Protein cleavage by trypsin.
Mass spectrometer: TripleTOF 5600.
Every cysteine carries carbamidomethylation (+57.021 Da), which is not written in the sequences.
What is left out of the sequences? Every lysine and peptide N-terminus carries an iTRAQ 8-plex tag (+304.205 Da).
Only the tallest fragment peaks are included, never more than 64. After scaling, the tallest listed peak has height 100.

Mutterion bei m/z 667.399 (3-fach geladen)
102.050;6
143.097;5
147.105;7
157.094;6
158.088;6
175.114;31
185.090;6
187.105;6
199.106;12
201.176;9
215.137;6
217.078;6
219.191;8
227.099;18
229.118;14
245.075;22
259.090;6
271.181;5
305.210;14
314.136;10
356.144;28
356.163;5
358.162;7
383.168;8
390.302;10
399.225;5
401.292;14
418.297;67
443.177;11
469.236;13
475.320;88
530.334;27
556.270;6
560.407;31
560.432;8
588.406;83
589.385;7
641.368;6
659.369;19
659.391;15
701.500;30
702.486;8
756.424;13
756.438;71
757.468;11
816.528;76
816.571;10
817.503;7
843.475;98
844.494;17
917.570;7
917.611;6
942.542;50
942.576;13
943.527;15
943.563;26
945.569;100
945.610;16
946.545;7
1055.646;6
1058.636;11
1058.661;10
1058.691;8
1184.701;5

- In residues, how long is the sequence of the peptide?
  A total of 15 residues.

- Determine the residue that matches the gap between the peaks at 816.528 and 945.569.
  Difference 129.041, in line with glutamate (E) (residue mass 129.043).

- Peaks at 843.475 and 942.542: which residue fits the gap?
  The gap is 99.067, which matches valine (V), residue mass 99.068.

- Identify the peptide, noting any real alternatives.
  LGLIDEIVSPEELLR
Estimated probability: 99%
Competing matches: none found

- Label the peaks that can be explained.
  229.118 (internal-ID) | 271.181 (y(2)-NH3) | 314.136 (internal-SPE) | 358.162 (internal-IDE) | 390.302 (a(1)) | 399.225 (internal-GLID) | 401.292 (y(3)) | 418.297 (b(1)) | 443.177 (internal-SPEE) | 469.236 (internal-PEEL) | 475.320 (b(2)) | 530.334 (y(4)) | 560.407 (a(3)) | 588.406 (b(3)) | 641.368 (y(5)-H2O) | 659.369 (y(5)) | 701.500 (b(4)) | 756.424 (y(6)) | 816.528 (b(5)) | 843.475 (y(7)) | 917.570 (a(6)) | 942.542 (y(8)) | 945.569 (b(6)) | 1058.636 (b(7))

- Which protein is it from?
  Uncharacterized protein (Ahy_A05g023187, A0A445D2J9), residues 184 to 198; number of other genes with the same peptide: 1.

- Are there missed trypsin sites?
  No, none.

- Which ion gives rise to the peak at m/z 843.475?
  m/z 843.475 is identified as y(7), representing the last 7 residues (SPEELLR), charge 1+.